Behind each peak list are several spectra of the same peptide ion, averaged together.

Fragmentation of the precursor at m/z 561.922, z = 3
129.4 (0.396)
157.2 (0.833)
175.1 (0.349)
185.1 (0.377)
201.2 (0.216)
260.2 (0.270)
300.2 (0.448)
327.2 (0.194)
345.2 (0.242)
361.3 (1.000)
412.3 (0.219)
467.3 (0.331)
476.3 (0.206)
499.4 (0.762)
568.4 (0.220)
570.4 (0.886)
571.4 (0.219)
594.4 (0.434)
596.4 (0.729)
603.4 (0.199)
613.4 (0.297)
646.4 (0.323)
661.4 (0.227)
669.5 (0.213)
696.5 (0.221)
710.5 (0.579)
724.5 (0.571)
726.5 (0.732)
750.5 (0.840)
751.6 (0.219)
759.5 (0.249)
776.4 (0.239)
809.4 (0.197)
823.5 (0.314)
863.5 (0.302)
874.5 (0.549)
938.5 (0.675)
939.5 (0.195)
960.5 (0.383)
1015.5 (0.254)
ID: RYFEQPSDNADWR - secure, 99%
Modified residues: none
Formula: C74H102N22O24
Calculated monoisotopic mass: 1682.7437 Da
Intensity explained: 35%
Cleavages seen: 9 of 12
Residues whose order the peaks leave open: R1-F3, N9-A10
Peak labels:
129.4 (0.396) (?)
157.2 (0.833) (y(1)-H2O)
175.1 (0.349) (y(1))
185.1 (0.377) (?)
201.2 (0.216) (?)
260.2 (0.270) (?)
300.2 (0.448) (?)
327.2 (0.194) (?)
345.2 (0.242) (?)
361.3 (1.000) (y(2))
412.3 (0.219) (?)
467.3 (0.331) (b(3))
476.3 (0.206) (y(3))
499.4 (0.762) (?)
568.4 (0.220) (a(4))
570.4 (0.886) (?)
571.4 (0.219) (?)
594.4 (0.434) (?)
596.4 (0.729) (b(4))
603.4 (0.199) (?)
613.4 (0.297) (?)
646.4 (0.323) (?)
661.4 (0.227) (y(5))
669.5 (0.213) (?)
696.5 (0.221) (a(5))
710.5 (0.579) (?)
724.5 (0.571) (b(5))
726.5 (0.732) (?)
750.5 (0.840) (?)
751.6 (0.219) (?)
759.5 (0.249) (?)
776.4 (0.239) (y(6))
809.4 (0.197) (?)
823.5 (0.314) (?)
863.5 (0.302) (y(7))
874.5 (0.549) (?)
938.5 (0.675) (?)
939.5 (0.195) (?)
960.5 (0.383) (y(8))
1015.5 (0.254) (?)

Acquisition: Species sampled: Zea mays. The fragments were produced by HCD. MS2 resolution: low (0.5 m/z tolerance).